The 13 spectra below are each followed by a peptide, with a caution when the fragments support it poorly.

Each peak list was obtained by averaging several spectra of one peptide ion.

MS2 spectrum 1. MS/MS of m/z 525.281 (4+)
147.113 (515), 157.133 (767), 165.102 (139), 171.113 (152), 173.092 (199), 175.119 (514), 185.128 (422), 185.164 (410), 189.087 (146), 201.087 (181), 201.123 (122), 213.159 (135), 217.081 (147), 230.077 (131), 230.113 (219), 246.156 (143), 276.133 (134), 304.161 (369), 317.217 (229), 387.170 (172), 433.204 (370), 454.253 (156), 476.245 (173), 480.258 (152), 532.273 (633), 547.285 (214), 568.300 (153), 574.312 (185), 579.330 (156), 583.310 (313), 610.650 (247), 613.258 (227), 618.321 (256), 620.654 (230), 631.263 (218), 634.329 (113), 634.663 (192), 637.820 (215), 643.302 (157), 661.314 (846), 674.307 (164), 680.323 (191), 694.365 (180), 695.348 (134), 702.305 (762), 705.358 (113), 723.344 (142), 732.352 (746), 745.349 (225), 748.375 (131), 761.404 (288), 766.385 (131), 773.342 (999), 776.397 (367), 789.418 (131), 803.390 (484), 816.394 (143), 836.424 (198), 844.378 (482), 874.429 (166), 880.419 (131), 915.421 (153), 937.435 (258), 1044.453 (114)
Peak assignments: {"147.113": "y1 +K", "317.217": "y3 +AV", "761.404": "y7", "185.128": "b2 +LA", "480.258": "b12+++", "618.321": "b16+++", "157.133": "a2"}
Potential peptides:
  LAT[Hex]QQSHIPAKTVEDAVK, probability 0.90
Taxon: Escherichia coli
Order not shown by the fragments: L1-A2, T3-K11, V13-D15

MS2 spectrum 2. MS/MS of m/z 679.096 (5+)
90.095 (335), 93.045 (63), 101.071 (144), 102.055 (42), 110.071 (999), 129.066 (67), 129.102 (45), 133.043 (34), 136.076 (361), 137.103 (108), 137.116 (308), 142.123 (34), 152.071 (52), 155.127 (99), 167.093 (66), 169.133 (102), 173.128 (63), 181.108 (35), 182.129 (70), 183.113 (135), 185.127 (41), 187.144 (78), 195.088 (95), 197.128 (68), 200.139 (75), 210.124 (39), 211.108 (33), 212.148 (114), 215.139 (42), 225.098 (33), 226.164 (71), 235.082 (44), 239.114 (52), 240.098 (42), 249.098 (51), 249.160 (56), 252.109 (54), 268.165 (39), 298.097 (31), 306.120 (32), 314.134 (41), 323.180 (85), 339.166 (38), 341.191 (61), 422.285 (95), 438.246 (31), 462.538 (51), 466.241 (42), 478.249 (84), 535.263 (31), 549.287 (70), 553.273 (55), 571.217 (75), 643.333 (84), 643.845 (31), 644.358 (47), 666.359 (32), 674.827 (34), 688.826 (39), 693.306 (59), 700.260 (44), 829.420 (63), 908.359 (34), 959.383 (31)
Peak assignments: {"215.139": "b2 +LT", "466.241": "b4 +NH", "553.273": "b5 +S", "666.359": "b6 +L", "829.420": "b7 +Y", "197.128": "b2-H2O", "535.263": "b5-H2O", "187.144": "a2", "438.246": "a4", "102.055": "immonium E", "110.071": "immonium H", "133.043": "immonium C(cam)", "136.076": "immonium Y"}
Potential peptides:
  LTNHSLYLYGHC[Carbamidomethyl]AEGDC[Nethylmaleimide]REDEHAHEGK[Nethylmaleimide], probability 0.60

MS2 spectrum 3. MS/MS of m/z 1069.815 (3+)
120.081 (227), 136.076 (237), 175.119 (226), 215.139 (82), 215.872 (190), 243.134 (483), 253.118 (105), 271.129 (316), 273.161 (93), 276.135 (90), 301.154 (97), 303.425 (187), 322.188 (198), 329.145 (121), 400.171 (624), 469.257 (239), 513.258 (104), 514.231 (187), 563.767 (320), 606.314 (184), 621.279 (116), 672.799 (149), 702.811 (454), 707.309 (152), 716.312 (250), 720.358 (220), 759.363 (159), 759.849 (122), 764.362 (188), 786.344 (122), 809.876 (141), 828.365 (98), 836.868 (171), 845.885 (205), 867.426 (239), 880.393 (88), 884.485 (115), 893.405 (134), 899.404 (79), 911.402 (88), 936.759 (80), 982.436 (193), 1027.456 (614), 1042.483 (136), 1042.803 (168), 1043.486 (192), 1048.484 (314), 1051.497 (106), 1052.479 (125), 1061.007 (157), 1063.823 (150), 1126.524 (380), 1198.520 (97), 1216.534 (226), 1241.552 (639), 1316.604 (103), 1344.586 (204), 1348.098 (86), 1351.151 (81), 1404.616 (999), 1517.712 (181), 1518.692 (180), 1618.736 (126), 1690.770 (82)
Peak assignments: {"175.119": "y1 +R", "322.188": "y2 +F", "469.257": "y3 +F", "606.314": "y4 +H", "720.358": "y5 +N", "867.426": "y6 +F", "1027.456": "y7 +C[Carbamidomethyl]", "514.231": "y7++", "1126.524": "y8 +V", "563.767": "y8++", "1241.552": "y9 +D", "621.279": "y9++", "1404.616": "y10 +Y", "702.811": "y10++", "1517.712": "y11 +I", "759.363": "y11++", "1618.736": "y12 +T", "809.876": "y12++", "1348.098": "y23++", "936.759": "y24+++ +L", "271.129": "b2 +[Acetyl]-DL", "400.171": "b3 +E", "513.258": "b4 +L", "764.362": "b7 +GGH", "911.402": "b8 +M[Oxidation]", "982.436": "b9 +A", "1216.534": "b11 +SF", "1344.586": "b12 +Q", "672.799": "b12++", "716.312": "b13++ +S", "880.393": "y14-NH3++", "253.118": "b2-H2O", "1198.520": "b11-H2O", "707.309": "b13-H2O++", "786.344": "b15-H2O++", "836.868": "b16-H2O++", "243.134": "a2", "1316.604": "a12", "1048.484": "prec-CH4SO+++", "1063.823": "prec-H2O+++", "215.139": "TI internal", "276.135": "FQ internal", "120.081": "immonium F", "136.076": "immonium Y", "1518.692": "y11 iso1"}
Potential peptides:
  [Acetyl]-DLELGGHM[Oxidation]ASFQSSATIYDVC[Carbamidomethyl]FNHFFR, probability 0.99
Taxon: Escherichia coli
Order not shown by the fragments: D1-L2, G5-H7, S10-F11, S14-A15

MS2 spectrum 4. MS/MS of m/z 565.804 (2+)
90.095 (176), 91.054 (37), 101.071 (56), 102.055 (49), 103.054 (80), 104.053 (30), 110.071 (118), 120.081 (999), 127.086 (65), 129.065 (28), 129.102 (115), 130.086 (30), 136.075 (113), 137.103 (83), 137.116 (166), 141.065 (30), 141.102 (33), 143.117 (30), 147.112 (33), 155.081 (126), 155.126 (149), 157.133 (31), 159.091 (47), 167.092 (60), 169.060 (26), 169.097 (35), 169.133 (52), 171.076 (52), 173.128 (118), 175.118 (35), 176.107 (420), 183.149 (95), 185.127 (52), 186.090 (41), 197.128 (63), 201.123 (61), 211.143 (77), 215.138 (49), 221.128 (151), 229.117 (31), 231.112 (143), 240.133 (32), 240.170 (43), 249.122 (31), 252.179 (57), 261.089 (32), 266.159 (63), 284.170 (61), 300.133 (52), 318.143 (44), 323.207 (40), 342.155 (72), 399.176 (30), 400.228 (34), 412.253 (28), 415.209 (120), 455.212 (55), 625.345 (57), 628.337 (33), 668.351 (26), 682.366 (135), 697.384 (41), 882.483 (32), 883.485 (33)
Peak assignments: {"155.126": "y1 +K[Label:13C(6)15N(2)]", "284.170": "y2 +E", "415.209": "y3 +M", "625.345": "y5 +PL", "682.366": "y6 +G", "882.483": "y8 +SI", "249.122": "b2 +FT", "137.116": "y1-H2O", "266.159": "y2-H2O", "231.112": "b2-H2O", "318.143": "b3-H2O", "221.128": "a2", "102.055": "immonium E", "104.053": "immonium M", "120.081": "immonium F", "883.485": "y8 iso1"}
Potential peptides:
  FTSIGPLMEK[Label:13C(6)15N(2)], probability 0.99
Taxon: Escherichia coli
Order not shown by the fragments: F1-T2, S3-I4, P6-L7

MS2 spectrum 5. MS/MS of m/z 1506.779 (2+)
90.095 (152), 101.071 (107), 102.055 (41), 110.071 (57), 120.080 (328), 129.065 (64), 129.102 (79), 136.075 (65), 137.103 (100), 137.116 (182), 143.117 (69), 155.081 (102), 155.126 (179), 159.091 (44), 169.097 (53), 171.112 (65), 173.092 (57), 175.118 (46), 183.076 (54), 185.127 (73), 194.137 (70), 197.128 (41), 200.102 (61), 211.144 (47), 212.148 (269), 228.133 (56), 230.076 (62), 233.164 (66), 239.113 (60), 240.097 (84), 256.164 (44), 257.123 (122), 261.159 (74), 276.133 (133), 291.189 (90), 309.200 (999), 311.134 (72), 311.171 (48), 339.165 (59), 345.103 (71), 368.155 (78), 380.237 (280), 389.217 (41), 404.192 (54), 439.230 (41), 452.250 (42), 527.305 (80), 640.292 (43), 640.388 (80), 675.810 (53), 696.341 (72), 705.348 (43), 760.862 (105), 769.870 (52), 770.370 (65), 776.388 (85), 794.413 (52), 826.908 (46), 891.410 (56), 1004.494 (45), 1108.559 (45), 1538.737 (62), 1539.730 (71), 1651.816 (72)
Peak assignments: {"175.118": "y1 +R", "776.388": "y7", "891.410": "y8 +D", "1004.494": "y9 +L", "1651.816": "y14", "171.112": "b2 +GI", "760.862": "y13-NH3++", "143.117": "a2", "101.071": "immonium Q", "102.055": "immonium E", "120.080": "immonium F", "159.091": "immonium W"}
Potential peptides:
  GIQITK[Label:13C(6)15N(2)]AANDDLLNSFWLLDSEKGEAR, probability 0.60

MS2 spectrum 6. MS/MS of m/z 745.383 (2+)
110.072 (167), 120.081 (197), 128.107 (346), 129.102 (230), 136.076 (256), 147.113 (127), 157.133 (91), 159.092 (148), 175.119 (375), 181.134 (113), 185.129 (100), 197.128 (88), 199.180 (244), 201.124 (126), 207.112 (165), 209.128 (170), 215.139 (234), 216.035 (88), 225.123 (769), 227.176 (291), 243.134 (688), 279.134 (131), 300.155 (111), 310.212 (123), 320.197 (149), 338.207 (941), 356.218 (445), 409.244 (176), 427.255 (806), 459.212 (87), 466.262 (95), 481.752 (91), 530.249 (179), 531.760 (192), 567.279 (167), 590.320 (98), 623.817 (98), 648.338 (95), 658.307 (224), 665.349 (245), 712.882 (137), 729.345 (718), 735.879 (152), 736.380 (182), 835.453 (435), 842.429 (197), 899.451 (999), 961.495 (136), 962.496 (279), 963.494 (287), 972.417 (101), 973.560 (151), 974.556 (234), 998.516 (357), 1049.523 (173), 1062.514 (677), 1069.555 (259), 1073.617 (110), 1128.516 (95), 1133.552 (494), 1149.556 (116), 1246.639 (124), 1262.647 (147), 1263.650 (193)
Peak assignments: {"175.119": "y1 +R", "459.212": "y3 +M[Oxidation]H", "530.249": "y4 +A", "658.307": "y5 +Q", "729.345": "y6 +A", "842.429": "y7 +I", "899.451": "y8 +G", "1062.514": "y9 +Y", "531.760": "y9++", "1133.552": "y10 +A", "567.279": "y10++", "1246.639": "y11 +I", "623.817": "y11++", "648.338": "b6", "665.349": "y6-CH4SO", "835.453": "y8-CH4SO", "998.516": "y9-CH4SO", "1069.555": "y10-CH4SO", "129.102": "a1", "736.380": "prec-H2O++", "110.072": "immonium H", "136.076": "immonium Y"}
Potential peptides:
  [Carbamyl]-LSIAYGIAQAM[Oxidation]HR, probability 0.98
Taxon: Escherichia coli
Order not shown by the fragments: L1-S2, M11-H12

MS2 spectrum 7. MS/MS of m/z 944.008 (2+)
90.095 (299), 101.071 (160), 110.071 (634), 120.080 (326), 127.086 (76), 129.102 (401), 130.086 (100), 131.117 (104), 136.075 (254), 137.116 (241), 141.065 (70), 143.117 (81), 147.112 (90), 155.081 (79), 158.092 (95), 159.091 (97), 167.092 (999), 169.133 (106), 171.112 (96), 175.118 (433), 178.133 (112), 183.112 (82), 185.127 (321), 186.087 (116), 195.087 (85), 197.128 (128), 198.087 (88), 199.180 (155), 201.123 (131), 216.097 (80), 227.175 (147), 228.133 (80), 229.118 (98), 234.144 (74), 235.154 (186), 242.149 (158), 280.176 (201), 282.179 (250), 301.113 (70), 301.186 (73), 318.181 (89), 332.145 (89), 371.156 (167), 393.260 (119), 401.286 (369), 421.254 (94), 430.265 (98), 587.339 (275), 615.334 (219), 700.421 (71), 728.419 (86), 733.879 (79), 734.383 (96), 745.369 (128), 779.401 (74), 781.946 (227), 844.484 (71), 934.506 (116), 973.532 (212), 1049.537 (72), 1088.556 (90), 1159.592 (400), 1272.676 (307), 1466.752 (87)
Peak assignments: {"175.118": "y1 +R", "401.286": "y3 +IL", "844.484": "y7", "973.532": "y8 +E", "1088.556": "y9 +D", "1159.592": "y10 +A", "1272.676": "y11 +I", "1466.752": "y12 +H[Carbamidomethyl]", "733.879": "y12++", "227.175": "b2 +LI", "421.254": "b4 +GH", "615.334": "b5 +H[Carbamidomethyl]", "728.419": "b6 +I", "158.092": "y1-NH3", "199.180": "a2", "393.260": "a4", "587.339": "a5", "700.421": "a6", "101.071": "immonium Q", "110.071": "immonium H", "734.383": "y12++ iso1"}
Potential peptides:
  LIGHH[Carbamidomethyl]IADEQVTDILR, probability 0.99
Taxon: Escherichia coli
Order not shown by the fragments: G3-H4, Q10-D13

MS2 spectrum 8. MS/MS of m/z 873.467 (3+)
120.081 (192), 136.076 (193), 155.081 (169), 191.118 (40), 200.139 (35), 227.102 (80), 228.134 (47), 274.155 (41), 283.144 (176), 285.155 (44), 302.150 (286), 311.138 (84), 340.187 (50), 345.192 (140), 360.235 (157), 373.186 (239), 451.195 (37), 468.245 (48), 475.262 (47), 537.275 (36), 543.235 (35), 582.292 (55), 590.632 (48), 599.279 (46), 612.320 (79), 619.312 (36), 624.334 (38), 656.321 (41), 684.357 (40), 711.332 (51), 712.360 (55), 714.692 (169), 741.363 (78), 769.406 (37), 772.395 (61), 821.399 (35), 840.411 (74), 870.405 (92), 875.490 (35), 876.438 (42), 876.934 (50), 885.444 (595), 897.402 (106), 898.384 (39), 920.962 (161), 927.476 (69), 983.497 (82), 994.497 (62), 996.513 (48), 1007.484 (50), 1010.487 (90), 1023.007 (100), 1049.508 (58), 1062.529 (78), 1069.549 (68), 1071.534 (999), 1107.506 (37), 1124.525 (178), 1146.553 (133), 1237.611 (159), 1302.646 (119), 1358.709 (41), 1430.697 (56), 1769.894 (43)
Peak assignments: {"537.275": "y5", "684.357": "y6 +F", "1049.508": "y9 +TYT", "1358.709": "y12 +PLV", "769.406": "y20+++", "200.139": "b2 +KA", "120.081": "immonium F", "136.076": "immonium Y"}
Potential peptides:
  KAITIEELAQYPLVTYTFGFTGR, probability 0.60

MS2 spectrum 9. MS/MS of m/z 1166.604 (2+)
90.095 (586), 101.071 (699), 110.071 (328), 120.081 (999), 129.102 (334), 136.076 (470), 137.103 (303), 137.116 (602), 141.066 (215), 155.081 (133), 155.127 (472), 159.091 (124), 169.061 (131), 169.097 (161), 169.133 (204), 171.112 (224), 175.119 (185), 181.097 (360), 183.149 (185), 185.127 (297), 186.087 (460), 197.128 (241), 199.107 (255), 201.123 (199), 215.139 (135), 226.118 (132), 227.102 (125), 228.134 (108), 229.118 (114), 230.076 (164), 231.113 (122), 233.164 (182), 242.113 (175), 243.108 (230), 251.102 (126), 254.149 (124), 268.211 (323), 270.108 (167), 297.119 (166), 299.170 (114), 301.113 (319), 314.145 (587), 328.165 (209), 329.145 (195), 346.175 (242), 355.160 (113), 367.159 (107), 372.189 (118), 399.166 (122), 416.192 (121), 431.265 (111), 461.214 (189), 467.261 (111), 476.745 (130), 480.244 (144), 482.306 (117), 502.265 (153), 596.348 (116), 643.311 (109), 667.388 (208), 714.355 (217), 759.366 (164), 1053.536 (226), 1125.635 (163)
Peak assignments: {"186.087": "b2 +AN", "314.145": "b3 +Q", "461.214": "b4 +F", "129.102": "y1-H2O", "169.061": "b2-NH3", "297.119": "b3-NH3", "101.071": "immonium Q", "120.081": "immonium F"}
Potential peptides:
  ANQFLGM[Carbamidomethyl]EPLPTFIAND[Carbamidomethyl]VIK, probability 0.30
  ANQFLGM[Carbamidomethyl]E[Carbamidomethyl]PLPTFIANDVIK, probability 0.25
These differ only in where the modification sits.

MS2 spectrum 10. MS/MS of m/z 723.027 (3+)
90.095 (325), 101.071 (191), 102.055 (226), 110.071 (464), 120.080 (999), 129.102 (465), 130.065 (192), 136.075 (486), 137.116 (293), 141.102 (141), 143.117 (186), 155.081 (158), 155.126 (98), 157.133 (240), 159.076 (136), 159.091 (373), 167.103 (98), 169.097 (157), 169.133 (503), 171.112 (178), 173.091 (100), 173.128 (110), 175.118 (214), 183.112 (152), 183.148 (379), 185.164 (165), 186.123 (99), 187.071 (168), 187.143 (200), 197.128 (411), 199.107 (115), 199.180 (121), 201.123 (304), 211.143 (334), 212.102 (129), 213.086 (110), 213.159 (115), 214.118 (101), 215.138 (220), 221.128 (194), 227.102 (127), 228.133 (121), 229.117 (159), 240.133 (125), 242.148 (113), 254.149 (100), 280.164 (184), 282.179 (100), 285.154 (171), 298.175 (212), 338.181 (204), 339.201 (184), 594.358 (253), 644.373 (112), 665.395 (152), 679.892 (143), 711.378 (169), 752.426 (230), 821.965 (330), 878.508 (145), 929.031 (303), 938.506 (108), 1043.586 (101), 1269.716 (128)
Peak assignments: {"594.358": "y5", "665.395": "y6 +A", "752.426": "y7 +S", "938.506": "y8 +W", "187.071": "b2 +DA", "159.076": "a2", "101.071": "immonium Q", "102.055": "immonium E", "159.091": "immonium W"}
Potential peptides:
  DALNSGDTAALAEWSAPIQAR[Label:13C(6)15N(4)], probability 0.90
Taxon: Escherichia coli
Order not shown by the fragments: D1-A2, L3-E13, P17-R21

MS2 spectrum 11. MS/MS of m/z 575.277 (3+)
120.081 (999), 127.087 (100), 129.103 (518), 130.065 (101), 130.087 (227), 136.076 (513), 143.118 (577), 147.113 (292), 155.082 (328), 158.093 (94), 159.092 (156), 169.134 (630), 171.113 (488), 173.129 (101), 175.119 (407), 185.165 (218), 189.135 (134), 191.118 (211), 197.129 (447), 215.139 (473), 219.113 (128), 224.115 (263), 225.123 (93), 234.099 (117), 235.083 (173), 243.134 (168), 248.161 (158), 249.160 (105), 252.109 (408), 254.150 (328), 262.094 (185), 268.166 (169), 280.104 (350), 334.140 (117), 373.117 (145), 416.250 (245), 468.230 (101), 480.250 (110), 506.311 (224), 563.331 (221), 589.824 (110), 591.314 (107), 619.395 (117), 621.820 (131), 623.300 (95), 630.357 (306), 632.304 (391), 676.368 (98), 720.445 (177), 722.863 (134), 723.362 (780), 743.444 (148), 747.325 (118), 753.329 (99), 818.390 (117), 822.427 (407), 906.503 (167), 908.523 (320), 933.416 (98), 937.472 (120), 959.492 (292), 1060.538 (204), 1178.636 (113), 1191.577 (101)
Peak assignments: {"175.119": "y1 +R", "506.311": "y4 +LFA", "563.331": "y5 +G", "723.362": "y6 +C[Carbamidomethyl]", "822.427": "y7 +V", "959.492": "y8 +H", "480.250": "y8++", "1060.538": "y9 +T", "1191.577": "y10 +M", "722.863": "y13++ +PGV", "280.104": "b2 +[Formyl]-NH", "158.093": "y1-NH3", "262.094": "b2-H2O", "747.325": "b7-H2O", "252.109": "a2", "254.150": "PGV internal", "623.300": "PGVMTH internal", "120.081": "immonium F"}
Potential peptides:
  [Formyl]-NHPGVMTHVC[Carbamidomethyl]GLFAR, probability 0.99
Taxon: Escherichia coli
Order not shown by the fragments: N1-H2, P3-V5, L12-A14

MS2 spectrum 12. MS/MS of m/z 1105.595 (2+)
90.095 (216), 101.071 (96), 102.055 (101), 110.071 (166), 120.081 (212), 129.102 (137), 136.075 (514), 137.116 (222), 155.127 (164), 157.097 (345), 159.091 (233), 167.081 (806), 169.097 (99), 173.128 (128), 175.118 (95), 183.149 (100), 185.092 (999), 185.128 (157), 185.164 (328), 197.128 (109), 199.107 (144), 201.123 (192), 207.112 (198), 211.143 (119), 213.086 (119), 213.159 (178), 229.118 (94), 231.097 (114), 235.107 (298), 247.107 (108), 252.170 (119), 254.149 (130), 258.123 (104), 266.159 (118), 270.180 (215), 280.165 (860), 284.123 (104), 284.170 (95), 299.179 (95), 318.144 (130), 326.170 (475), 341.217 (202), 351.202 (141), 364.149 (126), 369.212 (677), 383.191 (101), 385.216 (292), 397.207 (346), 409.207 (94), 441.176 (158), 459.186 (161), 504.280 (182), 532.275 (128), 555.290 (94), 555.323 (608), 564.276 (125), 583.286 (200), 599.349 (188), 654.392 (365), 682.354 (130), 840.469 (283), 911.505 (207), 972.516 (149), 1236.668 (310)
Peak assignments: {"155.127": "y1 +K[Label:13C(6)15N(2)]", "284.170": "y2 +E", "385.216": "y3 +T", "555.323": "y5 +GL", "654.392": "y6 +V", "840.469": "y7 +W", "911.505": "y8 +A", "1236.668": "y11 +PEV", "213.159": "b2 +VI", "137.116": "y1-H2O", "266.159": "y2-H2O", "185.164": "a2", "270.180": "VGL internal", "326.170": "PEV internal", "369.212": "PSIA internal", "397.207": "PEVA internal", "532.275": "PSIAY internal", "583.286": "PEVAW internal", "682.354": "PEVAWV internal", "102.055": "immonium E", "136.075": "immonium Y", "159.091": "immonium W"}
Potential peptides:
  VIPSIAYTEPEVAWVGLTEK[Label:13C(6)15N(2)], probability 0.90
Taxon: Escherichia coli
Order not shown by the fragments: V1-I2, P3-E9, P10-V12, G16-L17

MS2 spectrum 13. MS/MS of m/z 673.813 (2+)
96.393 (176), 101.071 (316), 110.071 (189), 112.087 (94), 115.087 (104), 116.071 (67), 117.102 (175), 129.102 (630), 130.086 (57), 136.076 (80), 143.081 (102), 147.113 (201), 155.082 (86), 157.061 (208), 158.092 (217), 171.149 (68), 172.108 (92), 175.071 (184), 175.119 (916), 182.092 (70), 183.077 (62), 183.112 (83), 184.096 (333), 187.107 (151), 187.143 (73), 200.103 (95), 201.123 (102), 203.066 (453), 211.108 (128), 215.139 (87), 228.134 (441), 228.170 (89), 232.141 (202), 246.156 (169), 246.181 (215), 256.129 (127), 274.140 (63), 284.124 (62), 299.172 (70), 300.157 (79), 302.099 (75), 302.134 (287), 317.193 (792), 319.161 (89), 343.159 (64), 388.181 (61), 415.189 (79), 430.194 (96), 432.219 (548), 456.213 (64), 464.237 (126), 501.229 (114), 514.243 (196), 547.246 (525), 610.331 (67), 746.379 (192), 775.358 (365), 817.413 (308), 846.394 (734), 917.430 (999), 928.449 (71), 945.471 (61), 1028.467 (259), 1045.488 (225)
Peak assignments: {"175.119": "y1 +R", "246.156": "y2 +A", "317.193": "y3 +A", "432.219": "y4 +D", "547.246": "y5 +D", "775.358": "y6 +K[Succinyl]", "388.181": "y6++", "846.394": "y7 +A", "917.430": "y8 +A", "1045.488": "y9 +Q", "203.066": "b2 +SD", "302.134": "b3 +V", "430.194": "b4 +Q", "501.229": "b5 +A", "158.092": "y1-NH3", "415.189": "y4-NH3", "1028.467": "y9-NH3", "514.243": "y9-H2O++", "284.124": "b3-H2O", "175.071": "a2", "274.140": "a3", "115.087": "AA-CO internal", "143.081": "AA internal", "172.108": "QA-CO internal", "200.103": "QA internal", "228.134": "VQ internal", "299.172": "VQA internal", "300.157": "AK[Succinyl] internal", "302.099": "DDA internal", "343.159": "DVQ internal", "101.071": "immonium Q", "112.087": "immonium R-NH3"}
Potential peptides:
  SDVQAAK[Succinyl]DDAAR, probability 0.99
Taxon: Escherichia coli
Order not shown by the fragments: S1-D2

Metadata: Derived from Escherichia coli. The peptide ions were fragmented by HCD.